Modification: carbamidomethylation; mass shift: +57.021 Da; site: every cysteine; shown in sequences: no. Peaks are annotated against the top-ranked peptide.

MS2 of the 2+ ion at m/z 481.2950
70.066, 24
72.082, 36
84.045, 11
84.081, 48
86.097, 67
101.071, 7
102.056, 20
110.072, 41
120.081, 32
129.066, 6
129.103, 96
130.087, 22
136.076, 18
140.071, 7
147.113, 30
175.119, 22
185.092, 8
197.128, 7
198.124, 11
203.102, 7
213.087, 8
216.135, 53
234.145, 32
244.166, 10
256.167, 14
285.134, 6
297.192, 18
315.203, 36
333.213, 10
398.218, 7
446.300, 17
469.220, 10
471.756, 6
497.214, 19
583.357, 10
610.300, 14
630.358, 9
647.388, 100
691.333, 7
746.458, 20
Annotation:
- 175.119: y1
- 647.388: y5
- 746.458: y6
- 216.135: b2
- 315.203: b3
- 630.358: y5-NH3
- 198.124: b2-H2O
- 297.192: b3-H2O
- 197.128: internal-VP
- 70.066: immonium P
- 72.082: immonium V
- 84.081: immonium K-NH3
- 86.097: immonium L/I
- 136.076: immonium Y
Match: SKVPYIVR
Probability: 90%
Mods: none; Molecular formula: C45H76N12O11; Matched intensity: 51%; Order not shown by the fragments: S1-K2, P4-V7

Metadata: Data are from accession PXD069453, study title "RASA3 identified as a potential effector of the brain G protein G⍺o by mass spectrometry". The sample analysed here came from Mus musculus. Experimental condition: material: whole brain lysate immunoprecipitate; treatment: anti-Gαo IP, GDP; dose: 100 µM nucleotide; extract: gel plug in-gel tryptic digest. The proteins had been digested by trypsin. The instrument was Q Exactive Plus.